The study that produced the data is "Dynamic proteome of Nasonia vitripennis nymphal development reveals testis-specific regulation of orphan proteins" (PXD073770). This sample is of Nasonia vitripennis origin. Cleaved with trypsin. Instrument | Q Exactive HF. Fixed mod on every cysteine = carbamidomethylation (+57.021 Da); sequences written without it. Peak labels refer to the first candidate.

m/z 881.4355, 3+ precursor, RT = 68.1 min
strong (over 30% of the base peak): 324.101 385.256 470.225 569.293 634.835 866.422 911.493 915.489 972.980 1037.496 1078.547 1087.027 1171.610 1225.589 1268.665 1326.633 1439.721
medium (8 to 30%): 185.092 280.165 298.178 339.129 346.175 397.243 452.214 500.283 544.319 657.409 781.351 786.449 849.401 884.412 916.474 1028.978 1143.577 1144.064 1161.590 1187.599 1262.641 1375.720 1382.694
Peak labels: 385.256 -> y3; 500.283 -> y4; 911.493 -> y8; 1171.610 -> y10; 1268.665 -> y11; 634.835 -> y11++; 1382.694 -> y12; 866.422 -> y15++; 972.980 -> y17++; 1037.496 -> y18++; 1087.027 -> y19++; 1143.577 -> y20++; 470.225 -> b5; 569.293 -> b6; 1028.978 -> y18-NH3++; 339.129 -> b4-H2O; 452.214 -> b5-H2O; 1225.589 -> b23-H2O++; 185.092 -> int PS; 280.165 -> int PSL-H2O; 298.178 -> int PSL; 397.243 -> int PSLV
Rank 1: GDPSLVENVYDANPPYPAKDDPLR
Chance of being right: 90%
Lower-ranked matches: -
Modifications: none | Chemical formula: C117H176N30O40 | Error: +7.1 ppm | Cleavages seen: 11 of 23 | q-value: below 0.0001 | Protein: Radial spoke head protein 9 homolog (A0A7M7HAE3) | Location: 105-128 | Species: Nasonia vitripennis | Residues whose order the peaks leave open: G1-S4, N8-V9, Y10-A12, P15-Y16, P17-D20, P22-R24
Probably mixed in: YCLTM(ox)YEEIQQLR [z=2] - 324.101 -> b2; 544.319 -> y4; 657.409 -> y5; 786.449 -> y6; 915.489 -> y7; 1078.547 -> y8; 1326.633 -> y10; 1439.721 -> y11